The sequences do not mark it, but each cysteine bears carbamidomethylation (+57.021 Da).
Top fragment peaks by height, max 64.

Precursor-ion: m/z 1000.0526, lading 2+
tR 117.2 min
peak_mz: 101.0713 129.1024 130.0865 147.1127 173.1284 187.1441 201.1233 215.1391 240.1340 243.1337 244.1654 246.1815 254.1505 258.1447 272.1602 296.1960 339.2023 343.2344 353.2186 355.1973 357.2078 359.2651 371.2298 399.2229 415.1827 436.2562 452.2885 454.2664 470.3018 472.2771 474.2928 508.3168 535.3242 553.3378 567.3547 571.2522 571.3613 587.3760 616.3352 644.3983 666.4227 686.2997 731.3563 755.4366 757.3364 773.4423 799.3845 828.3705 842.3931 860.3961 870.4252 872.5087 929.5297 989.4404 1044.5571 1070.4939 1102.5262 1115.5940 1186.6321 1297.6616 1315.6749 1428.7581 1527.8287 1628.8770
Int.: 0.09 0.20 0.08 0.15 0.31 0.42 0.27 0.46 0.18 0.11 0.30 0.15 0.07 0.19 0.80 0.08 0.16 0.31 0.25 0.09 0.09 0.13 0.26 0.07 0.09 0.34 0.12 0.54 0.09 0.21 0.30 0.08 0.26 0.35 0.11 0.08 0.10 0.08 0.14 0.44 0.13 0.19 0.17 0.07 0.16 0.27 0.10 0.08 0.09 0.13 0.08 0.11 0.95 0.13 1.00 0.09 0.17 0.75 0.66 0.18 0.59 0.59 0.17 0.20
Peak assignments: {"129.1024": "y1-18", "130.0865": "y1-17", "147.1127": "y1", "173.1284": "int. VT-28", "187.1441": "a2", "201.1233": "int. VT", "215.1391": "b2", "240.1340": "int. GVT-18", "243.1337": "int. LE", "244.1654": "a3", "246.1815": "y2", "254.1505": "b3-18", "258.1447": "int. GVT", "272.1602": "b3", "343.2344": "a4", "353.2186": "b4-18", "359.2651": "y3", "371.2298": "b4", "399.2229": "int. VEGL", "415.1827": "int. EGLD", "454.2664": "b5-18", "472.2771": "b5", "474.2928": "y4", "553.3378": "b6-18", "587.3760": "y5", "644.3983": "y6", "666.4227": "b7-18", "755.4366": "y7-18", "773.4423": "y7", "872.5087": "y8", "929.5297": "y9", "1044.5571": "y10", "1115.5940": "y11", "1186.6321": "y12", "1297.6616": "y13-18", "1315.6749": "y13", "1428.7581": "y14", "1527.8287": "y15", "1628.8770": "y16"}
Peptide call: TLGVTVLEAAN(deam)GVEGLDIVK - 0.99
Elemental formula: C88H151N21O31
Explained intensity: 79%
Source protein: histidine kinase (cheA, A0AAI8QHY6)
Position in protein: 685-704
Taxon: Helicobacter cinaedi
Measured neutral mass: 1998.091 Da

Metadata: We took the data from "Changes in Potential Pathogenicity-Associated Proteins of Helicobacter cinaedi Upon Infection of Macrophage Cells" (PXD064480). Species sampled: Helicobacter cinaedi CCUG 18818 = ATCC BAA-847. Conditions of this sample: strain: ATCC BAA-847. Digestion enzyme: trypsin. The instrument in this experiment was Q Exactive HF.